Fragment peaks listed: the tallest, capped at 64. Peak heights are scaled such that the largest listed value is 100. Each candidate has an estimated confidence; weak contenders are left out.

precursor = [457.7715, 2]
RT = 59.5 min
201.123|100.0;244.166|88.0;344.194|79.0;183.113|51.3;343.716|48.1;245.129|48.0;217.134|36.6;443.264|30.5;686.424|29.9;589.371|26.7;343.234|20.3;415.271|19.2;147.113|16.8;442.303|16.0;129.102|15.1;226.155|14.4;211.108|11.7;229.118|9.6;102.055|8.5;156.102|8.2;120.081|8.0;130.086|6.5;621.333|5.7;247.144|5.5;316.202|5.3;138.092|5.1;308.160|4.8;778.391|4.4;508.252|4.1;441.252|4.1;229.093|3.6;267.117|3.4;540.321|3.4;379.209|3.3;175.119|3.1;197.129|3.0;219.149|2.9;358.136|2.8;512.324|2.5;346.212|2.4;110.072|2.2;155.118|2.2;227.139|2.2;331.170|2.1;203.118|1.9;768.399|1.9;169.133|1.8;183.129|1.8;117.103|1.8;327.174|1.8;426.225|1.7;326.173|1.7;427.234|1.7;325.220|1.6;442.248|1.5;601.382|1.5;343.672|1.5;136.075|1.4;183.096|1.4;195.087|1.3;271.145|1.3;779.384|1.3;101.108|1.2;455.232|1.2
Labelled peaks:
- 147.113: y1
- 244.166: y2
- 343.234: y3
- 442.303: y4
- 589.371: y5
- 686.424: y6
- 343.716: y6^2
- 229.118: b2
- 326.173: b3
- 129.102: y1-H2O
- 130.086: y1-NH3
- 226.155: y2-H2O
- 227.139: y2-NH3
- 211.108: b2-H2O
- 308.160: b3-H2O
- 455.232: b4-H2O
- 102.055: a1
- 201.123: a2
- 169.133: int(VP-CO)
- 197.129: int(VP)
- 217.134: int(PF-CO)
- 219.149: int(FV-CO)
- 245.129: int(PF)
- 247.144: int(FV)
- 344.194: int(VPF)
- 346.212: int(FVV)
- 443.264: int(VPFV)
- 540.321: int(PFVVP)
- 101.108: K immonium
- 120.081: F immonium
Rank 1: EVPFVVPK
Confidence: very strong
Close rivals: none
PTMs: none | Chemical formula: C45H71N9O11 | Calculated mass: 913.5273 Da | Mass error: +1.2 ppm | Share of listed intensity explained: 80% | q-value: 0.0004 | Protein's organism: Homo sapiens | Stretches of unproven order: E1-V2

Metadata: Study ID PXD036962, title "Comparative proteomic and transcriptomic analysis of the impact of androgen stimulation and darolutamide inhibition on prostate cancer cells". This sample is of Homo sapiens origin. Sample conditions: strain: VCaP; material: prostate cancer cell line. Proteolysis: trypsin. Instrument and fragmentation method: Q Exactive Plus, HCD.